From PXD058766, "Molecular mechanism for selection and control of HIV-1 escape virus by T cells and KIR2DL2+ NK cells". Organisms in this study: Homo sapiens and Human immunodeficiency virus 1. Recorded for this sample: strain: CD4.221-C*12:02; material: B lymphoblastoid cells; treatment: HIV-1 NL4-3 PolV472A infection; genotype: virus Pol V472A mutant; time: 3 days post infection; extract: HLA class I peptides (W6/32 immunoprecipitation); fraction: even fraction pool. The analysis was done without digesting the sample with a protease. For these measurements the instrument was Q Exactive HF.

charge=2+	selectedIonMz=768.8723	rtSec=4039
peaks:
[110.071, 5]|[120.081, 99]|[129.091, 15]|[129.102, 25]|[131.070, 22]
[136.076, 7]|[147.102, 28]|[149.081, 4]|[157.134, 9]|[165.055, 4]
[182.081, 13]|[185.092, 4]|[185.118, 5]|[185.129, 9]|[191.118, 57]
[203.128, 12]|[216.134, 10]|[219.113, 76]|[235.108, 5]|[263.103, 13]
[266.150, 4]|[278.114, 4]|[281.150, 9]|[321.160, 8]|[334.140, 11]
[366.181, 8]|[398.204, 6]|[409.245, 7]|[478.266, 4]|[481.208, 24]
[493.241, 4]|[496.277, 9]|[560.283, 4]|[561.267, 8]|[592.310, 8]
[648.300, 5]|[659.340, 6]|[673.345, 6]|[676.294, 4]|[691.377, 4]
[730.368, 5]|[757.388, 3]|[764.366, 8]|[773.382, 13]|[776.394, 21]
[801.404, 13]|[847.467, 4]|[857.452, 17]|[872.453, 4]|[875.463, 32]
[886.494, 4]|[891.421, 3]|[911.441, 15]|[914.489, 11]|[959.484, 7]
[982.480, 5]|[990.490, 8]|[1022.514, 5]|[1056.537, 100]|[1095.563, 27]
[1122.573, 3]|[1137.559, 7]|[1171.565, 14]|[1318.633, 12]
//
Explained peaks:
| m/z | ion |
|---|---|
| 182.081 | y1 |
| 281.150 | y2 |
| 409.245 | y3 |
| 496.277 | y4 |
| 659.340 | y5 |
| 773.382 | y6 |
| 872.453 | y7 |
| 959.484 | y8 |
| 1056.537 | y9 |
| 1171.565 | y10 |
| 1318.633 | y11 |
| 219.113 | b2 |
| 366.181 | b3 |
| 481.208 | b4 |
| 764.366 | b7 |
| 478.266 | y4-H2O |
| 191.118 | a2 |
| 185.092 | internal PS |
| 216.134 | internal SK |
| 235.108 | internal FD-CO |
| 263.103 | internal FD |
| 278.114 | internal NY |
| 334.140 | internal AFD |
| 398.204 | internal PSVN |
| 493.241 | internal NYSK |
| 561.267 | internal PSVNY |
| 648.300 | internal PSVNYS |
| 120.081 | imm(F) |
| 136.076 | imm(Y) |
Peptide: FAFDPSVNYSKVY (99%)
PTMs: none; Calculated monoisotopic mass: 1535.7296 Da; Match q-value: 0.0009; Order taken from the database: F1-A2